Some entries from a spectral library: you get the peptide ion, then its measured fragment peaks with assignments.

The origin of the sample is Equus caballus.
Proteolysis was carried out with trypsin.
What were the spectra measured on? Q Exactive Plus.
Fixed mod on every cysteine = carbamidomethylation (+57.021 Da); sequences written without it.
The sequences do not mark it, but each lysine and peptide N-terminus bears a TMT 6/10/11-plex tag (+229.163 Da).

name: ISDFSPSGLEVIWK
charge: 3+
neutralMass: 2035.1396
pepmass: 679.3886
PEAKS
(101.060,44)
(102.055,93) "immonium E"
(103.039,224)
(110.071,150)
(113.060,148)
(120.081,390) "immonium F"
(133.086,964)
(136.076,163)
(143.118,67) "int. GL-CO"
(145.086,48)
(151.097,107)
(155.082,61)
(159.092,135) "immonium W"
(167.081,144)
(171.065,111)
(171.113,70) "int. GL"
(175.118,88)
(177.112,169)
(183.112,55)
(185.164,77)
(195.123,102)
(197.082,46)
(201.124,75) "int. EV-CO"
(211.059,74)
(224.103,167) "int. PSG-H2O"
(229.118,59) "int. EV"
(230.170,509) "intact tag"
(239.149,59)
(242.113,135) "int. PSG"
(243.133,58) "int. LE"
(248.180,238)
(259.229,48)
(301.127,48)
(327.202,89)
(343.253,158) "b1"
(352.086,61)
(375.273,46)
(376.275,669) "y1"
(430.284,86) "b2"
(438.736,51)
(461.921,44)
(473.249,55)
(484.237,70) "int. PSGLE"
(501.758,174)
(511.259,48)
(545.312,300) "b3"
(562.355,1000) "y2"
(623.062,53)
(624.719,46)
(664.378,58) "y10-NH3^2"
(675.440,386) "y3"
(692.381,254) "b4"
(751.415,90) "a5"
(761.402,154) "b5-H2O"
(774.502,154) "y4"
(779.411,586) "b5"
(855.483,59)
(903.553,71) "y5"
(963.503,73) "b7"
(1020.517,363) "b8"
(1048.203,51)
(1262.638,104) "b10"
(1603.505,59)
(1723.235,54)
Conf.: 0.99